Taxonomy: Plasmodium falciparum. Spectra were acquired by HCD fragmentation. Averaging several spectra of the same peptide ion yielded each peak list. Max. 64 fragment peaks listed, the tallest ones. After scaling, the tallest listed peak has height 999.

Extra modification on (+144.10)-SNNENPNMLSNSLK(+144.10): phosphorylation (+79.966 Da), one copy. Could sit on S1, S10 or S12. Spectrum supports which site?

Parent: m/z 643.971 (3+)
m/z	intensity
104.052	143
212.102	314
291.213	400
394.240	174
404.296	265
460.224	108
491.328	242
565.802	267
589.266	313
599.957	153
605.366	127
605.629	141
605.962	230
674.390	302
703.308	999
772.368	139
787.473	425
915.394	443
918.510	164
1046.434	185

The ion evidence from y3 at 491.328 and y4 at 605.366 matches a modified S10 and not a modification on S12. Take b4 at 589.266, b5 at 703.308 and y5 at 772.368: this evidence fits S10 and not S1. site: S10 | peptide: (+144.10)-SNNENPNMLS(+79.97)NSLK(+144.10).

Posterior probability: 98%
Assignments:
104.05,immonium M
212.10,internal-NP
291.21,y1
394.24,y6-H3PO4++
404.30,y2
460.22,b3
491.33,y3
589.27,b4
605.37,y4
674.39,y5-H3PO4
703.31,b5
772.37,y5
787.47,y6-H3PO4
918.51,y7-H3PO4